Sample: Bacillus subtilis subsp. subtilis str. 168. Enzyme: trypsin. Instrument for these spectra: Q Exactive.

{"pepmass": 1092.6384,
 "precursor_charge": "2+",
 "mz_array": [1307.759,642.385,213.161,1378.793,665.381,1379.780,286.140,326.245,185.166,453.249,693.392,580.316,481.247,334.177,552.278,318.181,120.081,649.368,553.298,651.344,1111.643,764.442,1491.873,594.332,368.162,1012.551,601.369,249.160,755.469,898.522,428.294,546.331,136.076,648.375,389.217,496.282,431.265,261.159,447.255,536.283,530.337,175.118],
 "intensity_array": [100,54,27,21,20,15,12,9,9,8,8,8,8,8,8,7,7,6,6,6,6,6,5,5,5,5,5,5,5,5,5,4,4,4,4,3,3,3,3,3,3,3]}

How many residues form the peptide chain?
Residue count: 20.

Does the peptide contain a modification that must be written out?
Reportable modification: yes; methylation on E13.

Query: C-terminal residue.
The residue is lysine (K).

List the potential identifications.
LVIYGFLAPVVNE[+14.0157]LPIEGVK (strong)

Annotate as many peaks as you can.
{"imm. F": 120.081, "imm. Y": 136.076, "a2": 185.166, "b2": 213.161, "internal FL": 261.159, "internal EGV": 286.140, "internal GFL": 318.181, "b3": 326.245, "internal IYG": 334.177, "internal YGF": 368.162, "internal GFLA": 389.217, "internal IYGF": 481.247, "b5": 546.331, "internal PVVNE[+14.0157]": 553.298, "y6": 642.385, "b6": 693.392, "y7": 755.469, "y8": 898.522, "y9": 1012.551, "y10": 1111.643, "y12": 1307.759, "y13": 1378.793, "y14": 1491.873}